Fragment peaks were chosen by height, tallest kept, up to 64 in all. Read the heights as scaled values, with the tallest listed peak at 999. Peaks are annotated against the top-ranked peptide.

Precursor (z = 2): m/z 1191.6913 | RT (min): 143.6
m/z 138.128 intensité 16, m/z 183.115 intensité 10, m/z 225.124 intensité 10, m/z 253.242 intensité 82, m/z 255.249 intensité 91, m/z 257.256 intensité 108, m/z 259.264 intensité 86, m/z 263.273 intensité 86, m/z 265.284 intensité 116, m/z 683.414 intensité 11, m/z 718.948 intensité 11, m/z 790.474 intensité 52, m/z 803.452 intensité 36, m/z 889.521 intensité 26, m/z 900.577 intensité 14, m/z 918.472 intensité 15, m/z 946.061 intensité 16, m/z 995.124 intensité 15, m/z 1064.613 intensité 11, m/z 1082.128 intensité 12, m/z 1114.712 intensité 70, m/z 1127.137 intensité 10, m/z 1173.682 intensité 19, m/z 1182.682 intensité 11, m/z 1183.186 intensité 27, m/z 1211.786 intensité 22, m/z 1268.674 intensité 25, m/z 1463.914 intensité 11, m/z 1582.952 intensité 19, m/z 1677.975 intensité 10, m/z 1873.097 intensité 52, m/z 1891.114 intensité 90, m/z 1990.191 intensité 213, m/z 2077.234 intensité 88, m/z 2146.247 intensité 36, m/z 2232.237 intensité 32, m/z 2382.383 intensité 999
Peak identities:
- y8, 803.452
- y9, 918.472
- y13, 1268.674
- b2, 900.577
- b4, 1114.712
- b9 2+, 790.474
- b11 2+, 889.521
- b12, 1891.114
- b12 2+, 946.061
- b13, 1990.191
- b14, 2077.234
- b12-H2O, 1873.097
- b15-H2O, 2146.247
- prec-H2O 2+, 1182.682
- prec-NH3 2+, 1183.186
- prec, 2382.383
Call: [+304.2071]-K[+304.2071]YTLPPGVDPTLVSSSL
Conf.: 99%
Modified residues: a TMTpro tag on the N-terminus and a TMTpro tag on K1; Share of listed intensity explained: 69%; Cleavages seen: 8 of 16; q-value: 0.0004; Observed mass: 2381.368 Da; Cleavage: one end was not made by the enzyme

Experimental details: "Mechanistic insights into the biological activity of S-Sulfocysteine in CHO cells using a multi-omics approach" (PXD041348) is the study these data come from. Sample from Cricetulus griseus. Experimental condition: run type: fraction series; strain: CHO-K1 GS; material: cells; extract: tryptic peptides, high pH reversed-phase fraction; fraction: fraction 4. The digestion used trypsin. MS instrument: timsTOF Pro.